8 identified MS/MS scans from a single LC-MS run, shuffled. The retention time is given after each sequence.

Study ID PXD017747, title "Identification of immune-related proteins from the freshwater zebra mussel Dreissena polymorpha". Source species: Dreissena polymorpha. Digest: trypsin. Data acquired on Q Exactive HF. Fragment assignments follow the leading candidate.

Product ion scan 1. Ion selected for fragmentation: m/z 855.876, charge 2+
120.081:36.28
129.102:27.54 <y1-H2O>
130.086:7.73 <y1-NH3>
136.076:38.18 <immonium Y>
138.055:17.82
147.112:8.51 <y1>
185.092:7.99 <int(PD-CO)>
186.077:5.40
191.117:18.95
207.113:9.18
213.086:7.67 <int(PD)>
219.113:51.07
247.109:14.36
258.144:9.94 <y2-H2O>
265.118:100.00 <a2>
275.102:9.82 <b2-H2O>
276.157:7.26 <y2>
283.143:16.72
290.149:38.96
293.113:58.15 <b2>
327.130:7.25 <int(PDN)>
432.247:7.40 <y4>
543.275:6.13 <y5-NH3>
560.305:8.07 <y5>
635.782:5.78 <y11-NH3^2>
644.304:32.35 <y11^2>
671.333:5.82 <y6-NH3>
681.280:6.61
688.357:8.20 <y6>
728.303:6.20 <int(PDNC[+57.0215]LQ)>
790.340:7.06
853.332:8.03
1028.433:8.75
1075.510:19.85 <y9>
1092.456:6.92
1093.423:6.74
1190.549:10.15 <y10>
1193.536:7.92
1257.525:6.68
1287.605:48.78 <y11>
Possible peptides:
1. EYMPDNC[+57.0215]LQQGVEK [near certain]
tR = 48.4 min

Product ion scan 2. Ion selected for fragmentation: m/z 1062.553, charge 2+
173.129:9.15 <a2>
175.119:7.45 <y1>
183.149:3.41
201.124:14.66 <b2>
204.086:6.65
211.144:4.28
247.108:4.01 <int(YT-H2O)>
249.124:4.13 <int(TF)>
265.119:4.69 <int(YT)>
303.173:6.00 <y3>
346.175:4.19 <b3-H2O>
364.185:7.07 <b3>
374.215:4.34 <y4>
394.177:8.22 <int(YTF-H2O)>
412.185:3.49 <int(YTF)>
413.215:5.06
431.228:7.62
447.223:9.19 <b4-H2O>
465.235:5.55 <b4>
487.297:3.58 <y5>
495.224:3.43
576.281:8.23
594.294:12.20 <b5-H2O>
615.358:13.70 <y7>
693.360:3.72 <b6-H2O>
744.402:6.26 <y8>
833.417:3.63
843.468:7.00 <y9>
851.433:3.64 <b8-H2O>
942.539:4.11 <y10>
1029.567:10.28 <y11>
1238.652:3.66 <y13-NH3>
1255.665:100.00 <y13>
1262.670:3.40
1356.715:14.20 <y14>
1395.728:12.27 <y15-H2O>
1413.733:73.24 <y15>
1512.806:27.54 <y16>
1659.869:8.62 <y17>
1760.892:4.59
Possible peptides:
1. TVYTFVGTPESVVEGALAGAR [near certain]
tR = 83.9 min

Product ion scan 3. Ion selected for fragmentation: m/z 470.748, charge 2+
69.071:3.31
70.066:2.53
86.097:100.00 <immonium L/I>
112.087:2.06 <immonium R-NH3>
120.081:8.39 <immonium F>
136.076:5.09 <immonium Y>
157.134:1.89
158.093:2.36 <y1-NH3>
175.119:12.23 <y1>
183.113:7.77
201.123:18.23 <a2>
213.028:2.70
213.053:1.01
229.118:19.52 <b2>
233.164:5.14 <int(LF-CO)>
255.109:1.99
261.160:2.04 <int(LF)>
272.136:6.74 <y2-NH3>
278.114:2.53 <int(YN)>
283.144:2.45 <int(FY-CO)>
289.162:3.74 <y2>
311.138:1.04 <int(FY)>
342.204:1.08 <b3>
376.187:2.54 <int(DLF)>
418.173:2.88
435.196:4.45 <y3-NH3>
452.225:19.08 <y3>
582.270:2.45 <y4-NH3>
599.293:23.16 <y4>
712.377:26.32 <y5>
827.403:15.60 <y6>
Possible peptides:
1. IDLFYNR [near certain]
tR = 61.5 min

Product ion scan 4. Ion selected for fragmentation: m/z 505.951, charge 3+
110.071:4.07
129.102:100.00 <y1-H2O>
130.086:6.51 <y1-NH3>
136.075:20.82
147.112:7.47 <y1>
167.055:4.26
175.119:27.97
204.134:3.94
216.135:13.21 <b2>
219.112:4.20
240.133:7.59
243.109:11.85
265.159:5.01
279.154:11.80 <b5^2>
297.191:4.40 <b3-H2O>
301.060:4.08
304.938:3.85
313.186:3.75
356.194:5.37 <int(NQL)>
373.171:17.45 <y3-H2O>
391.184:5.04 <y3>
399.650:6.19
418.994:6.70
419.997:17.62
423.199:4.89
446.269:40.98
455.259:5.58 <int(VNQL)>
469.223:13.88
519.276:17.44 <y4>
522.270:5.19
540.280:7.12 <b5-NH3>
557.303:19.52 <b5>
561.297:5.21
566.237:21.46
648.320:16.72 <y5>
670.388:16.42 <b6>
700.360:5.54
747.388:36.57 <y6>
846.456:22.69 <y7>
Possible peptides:
1. SKVNQLVVEKEDK [near certain]
tR = 22.0 min

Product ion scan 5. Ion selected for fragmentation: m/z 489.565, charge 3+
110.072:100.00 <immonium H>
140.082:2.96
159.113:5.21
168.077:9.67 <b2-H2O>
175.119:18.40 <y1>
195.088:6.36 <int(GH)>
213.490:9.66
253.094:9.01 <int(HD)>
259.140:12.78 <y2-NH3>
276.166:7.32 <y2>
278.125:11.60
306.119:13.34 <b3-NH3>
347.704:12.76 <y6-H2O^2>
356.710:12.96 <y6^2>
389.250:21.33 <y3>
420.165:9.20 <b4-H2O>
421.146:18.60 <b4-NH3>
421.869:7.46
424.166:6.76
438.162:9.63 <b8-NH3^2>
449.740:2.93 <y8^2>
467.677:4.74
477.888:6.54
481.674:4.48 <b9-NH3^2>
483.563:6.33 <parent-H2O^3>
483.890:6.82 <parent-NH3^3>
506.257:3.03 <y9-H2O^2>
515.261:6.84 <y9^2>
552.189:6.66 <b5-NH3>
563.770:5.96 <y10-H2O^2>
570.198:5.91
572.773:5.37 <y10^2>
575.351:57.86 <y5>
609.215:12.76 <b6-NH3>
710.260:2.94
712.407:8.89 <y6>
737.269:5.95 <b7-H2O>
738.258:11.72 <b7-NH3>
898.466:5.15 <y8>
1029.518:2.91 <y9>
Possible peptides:
1. QGHDMGEHSVITR [near certain]
tR = 20.6 min

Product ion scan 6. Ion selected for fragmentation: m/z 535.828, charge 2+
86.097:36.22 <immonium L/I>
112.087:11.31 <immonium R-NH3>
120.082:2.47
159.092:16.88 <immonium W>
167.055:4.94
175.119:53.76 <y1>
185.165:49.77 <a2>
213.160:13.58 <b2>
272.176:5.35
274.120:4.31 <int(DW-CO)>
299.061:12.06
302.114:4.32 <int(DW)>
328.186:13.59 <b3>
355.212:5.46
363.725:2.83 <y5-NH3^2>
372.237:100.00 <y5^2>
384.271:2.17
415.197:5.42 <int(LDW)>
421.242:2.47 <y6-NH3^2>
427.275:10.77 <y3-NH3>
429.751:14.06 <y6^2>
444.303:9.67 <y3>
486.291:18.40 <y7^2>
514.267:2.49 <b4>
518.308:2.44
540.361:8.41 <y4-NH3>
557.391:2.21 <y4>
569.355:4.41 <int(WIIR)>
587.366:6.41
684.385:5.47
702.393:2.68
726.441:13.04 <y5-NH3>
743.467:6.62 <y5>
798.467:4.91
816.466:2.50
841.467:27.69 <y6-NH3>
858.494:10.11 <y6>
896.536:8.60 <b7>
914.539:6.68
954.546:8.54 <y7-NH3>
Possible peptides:
1. VLDWIIRR [near certain]
tR = 62.3 min

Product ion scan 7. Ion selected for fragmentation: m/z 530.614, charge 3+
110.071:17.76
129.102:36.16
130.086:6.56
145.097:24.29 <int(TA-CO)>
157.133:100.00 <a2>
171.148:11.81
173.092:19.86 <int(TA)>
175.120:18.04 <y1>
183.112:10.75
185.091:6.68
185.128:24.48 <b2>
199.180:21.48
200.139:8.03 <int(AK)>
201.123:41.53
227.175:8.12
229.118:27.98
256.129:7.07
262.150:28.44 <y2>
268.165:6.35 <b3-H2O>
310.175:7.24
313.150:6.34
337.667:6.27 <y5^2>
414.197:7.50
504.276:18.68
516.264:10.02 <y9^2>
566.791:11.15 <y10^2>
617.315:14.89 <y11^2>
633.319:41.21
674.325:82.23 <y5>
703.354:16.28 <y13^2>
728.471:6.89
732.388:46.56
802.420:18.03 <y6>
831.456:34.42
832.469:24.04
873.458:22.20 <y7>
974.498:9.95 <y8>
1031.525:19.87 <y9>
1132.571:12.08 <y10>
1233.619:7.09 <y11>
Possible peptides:
1. AITATTGTAKPWESR [near certain]
tR = 37.5 min

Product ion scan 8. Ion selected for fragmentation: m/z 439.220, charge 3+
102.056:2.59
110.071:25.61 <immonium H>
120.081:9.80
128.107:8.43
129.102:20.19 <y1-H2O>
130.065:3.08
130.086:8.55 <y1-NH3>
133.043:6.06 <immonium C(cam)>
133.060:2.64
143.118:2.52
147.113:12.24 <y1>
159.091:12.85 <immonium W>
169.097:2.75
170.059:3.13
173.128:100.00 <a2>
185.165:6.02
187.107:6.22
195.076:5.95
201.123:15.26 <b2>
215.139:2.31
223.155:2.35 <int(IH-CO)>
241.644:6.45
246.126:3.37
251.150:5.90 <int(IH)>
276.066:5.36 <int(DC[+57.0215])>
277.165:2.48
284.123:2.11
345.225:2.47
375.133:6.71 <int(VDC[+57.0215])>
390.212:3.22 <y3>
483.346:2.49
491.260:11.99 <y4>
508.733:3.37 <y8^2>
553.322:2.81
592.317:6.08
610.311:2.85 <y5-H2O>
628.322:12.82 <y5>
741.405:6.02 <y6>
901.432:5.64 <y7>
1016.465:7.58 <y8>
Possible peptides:
1. SIVDC[+57.0215]IHTGWK [near certain]
tR = 55.6 min